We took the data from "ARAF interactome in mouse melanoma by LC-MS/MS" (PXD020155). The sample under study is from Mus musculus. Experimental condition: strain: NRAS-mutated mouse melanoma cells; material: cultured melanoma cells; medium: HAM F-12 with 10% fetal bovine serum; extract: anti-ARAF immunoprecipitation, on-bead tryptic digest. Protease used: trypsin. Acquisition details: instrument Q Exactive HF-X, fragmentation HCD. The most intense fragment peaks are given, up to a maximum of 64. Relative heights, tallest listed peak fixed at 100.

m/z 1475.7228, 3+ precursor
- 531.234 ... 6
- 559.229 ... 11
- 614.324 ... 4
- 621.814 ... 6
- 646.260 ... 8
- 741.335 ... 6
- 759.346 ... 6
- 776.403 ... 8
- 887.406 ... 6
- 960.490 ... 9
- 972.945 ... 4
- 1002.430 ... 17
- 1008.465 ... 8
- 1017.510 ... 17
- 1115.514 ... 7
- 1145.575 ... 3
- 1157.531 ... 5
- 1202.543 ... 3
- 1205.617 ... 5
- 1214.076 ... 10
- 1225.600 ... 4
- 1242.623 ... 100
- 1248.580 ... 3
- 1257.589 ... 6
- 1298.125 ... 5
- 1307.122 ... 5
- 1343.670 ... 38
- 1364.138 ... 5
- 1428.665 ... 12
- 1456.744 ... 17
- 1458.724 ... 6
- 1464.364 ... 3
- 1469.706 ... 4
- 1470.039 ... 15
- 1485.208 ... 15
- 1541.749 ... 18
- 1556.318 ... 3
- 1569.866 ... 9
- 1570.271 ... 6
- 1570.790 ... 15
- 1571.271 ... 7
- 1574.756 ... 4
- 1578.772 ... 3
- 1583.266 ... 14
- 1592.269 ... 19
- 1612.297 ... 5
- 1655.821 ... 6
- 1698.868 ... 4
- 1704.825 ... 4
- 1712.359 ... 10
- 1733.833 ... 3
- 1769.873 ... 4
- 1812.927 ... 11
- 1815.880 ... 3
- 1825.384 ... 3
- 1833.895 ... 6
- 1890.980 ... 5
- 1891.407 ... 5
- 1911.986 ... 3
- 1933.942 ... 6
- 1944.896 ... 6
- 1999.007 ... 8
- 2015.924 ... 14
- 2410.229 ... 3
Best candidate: [Gln->pyro-Glu]-QFYHSIQDLSGGSRQQEAPSNLSVNELLTPQGPSPFTQQR 99%
Mods: cyclisation to pyroglutamate on the N-terminus
Monoisotopic mass: 4424.1422 Da
Share of listed intensity explained: 87%
Cleavages seen: 22 of 39
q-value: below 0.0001
Organism: Mus musculus
Precursor neutral mass: 4424.147 Da
Residues the ladder does not order: Q1-H4, G11-E17, P19-N21, P33-S34, P35-R40
Peak annotations:
m/z 1242.623: y11
m/z 1343.670: y12
m/z 1592.269: b29^2+
m/z 1541.749: b28^2+
m/z 1456.744: y13
m/z 1002.430: b8
m/z 1017.510: y9
m/z 1485.208: b27^2+
m/z 1470.039: prec-NH3^3+
m/z 1583.266: b29-H2O^2+
m/z 2015.924: b18
m/z 1428.665: b26^2+
m/z 1812.927: y16
m/z 559.229: b4
m/z 1712.359: y32^2+
m/z 1214.076: b22^2+
m/z 960.490: y8
m/z 776.403: y6
m/z 646.260: b5
m/z 1008.465: b18^2+
m/z 1999.007: y18
m/z 1115.514: b9
m/z 531.234: a4
m/z 1944.896: b17
m/z 1655.821: y31^2+
m/z 1933.942: y36^2+
m/z 887.406: b7
m/z 621.814: y11^2+
m/z 741.335: b6-H2O
m/z 1833.895: y34^2+
m/z 1257.589: b23^2+
m/z 759.346: b6
m/z 1298.125: b24-H2O^2+
m/z 1307.122: b24^2+
m/z 1205.617: y22^2+
m/z 1157.531: b21^2+
m/z 1364.138: b25^2+
m/z 1612.297: y30^2+
m/z 972.945: b17^2+
m/z 1704.825: b31^2+
m/z 1698.868: y15
m/z 1469.706: prec-H2O^3+
m/z 1769.873: y33^2+
m/z 1225.600: y11-NH3
m/z 1248.580: b23-H2O^2+
m/z 2410.229: y22
m/z 1911.986: y17
m/z 1202.543: b10
m/z 1145.575: y10
m/z 1825.384: b34^2+